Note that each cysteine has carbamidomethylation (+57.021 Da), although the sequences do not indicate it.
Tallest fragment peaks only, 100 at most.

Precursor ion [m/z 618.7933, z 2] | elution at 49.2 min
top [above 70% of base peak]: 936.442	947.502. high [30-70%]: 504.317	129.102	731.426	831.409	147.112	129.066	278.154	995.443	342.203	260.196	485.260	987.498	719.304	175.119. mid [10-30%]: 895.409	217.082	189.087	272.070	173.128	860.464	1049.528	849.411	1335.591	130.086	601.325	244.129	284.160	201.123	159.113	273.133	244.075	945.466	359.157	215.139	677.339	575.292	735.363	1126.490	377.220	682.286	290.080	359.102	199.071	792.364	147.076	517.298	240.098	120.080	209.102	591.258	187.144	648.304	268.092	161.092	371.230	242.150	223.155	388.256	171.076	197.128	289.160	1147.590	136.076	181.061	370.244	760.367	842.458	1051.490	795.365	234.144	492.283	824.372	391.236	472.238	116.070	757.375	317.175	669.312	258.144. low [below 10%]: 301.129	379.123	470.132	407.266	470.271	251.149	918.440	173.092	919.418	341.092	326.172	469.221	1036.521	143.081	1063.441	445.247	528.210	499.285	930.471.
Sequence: ECSEITEQLK, probability 99%
Chemical formula: C50H85N13O21S | Error: +1.4 ppm | Matched intensity: 25% | Backbone bonds with an ion: 7 of 9 | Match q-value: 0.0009 | Source protein: Uncharacterized protein (g.10496, A0A1B6FNT3) | Residues: 422-431 | Precursor neutral mass: 1235.572 Da | Order taken from the database: E1-C2, I5-T6
Fragment ions: 147.112: y1, 260.196: y2, 388.256: y3, 517.298: y4, 731.426: y6, 860.464: y7, 947.502: y8, 290.080: b2, 129.102: y1-H2O, 130.086: y1-NH3, 370.244: y3-H2O, 371.230: y3-NH3, 499.285: y4-H2O, 601.325: y5-NH3, 842.458: y7-H2O, 930.471: y8-NH3, 272.070: b2-H2O, 359.102: b3-H2O, 359.157: internal TEQ, 472.238: internal ITEQ
Another precursor seems to contribute: STISNDGATIMK (2+), giving 189.087: b2, 278.154: y2, 391.236: y3, 492.283: y4, 849.411: y8, 936.442: y9, 1049.528: y10

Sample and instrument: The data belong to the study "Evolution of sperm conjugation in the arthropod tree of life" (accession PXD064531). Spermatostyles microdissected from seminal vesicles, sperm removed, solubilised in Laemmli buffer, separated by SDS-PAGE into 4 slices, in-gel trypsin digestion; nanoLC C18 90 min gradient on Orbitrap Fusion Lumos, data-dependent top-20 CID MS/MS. Recorded for this sample: organism: Cuerna striata; material: spermatostyles (pooled from several males); extract: SDS-PAGE gel slice, in-gel tryptic digest; fraction: gel slice 2. The digest was prepared with trypsin. Tandem mass spectra were obtained on Orbitrap Fusion Lumos.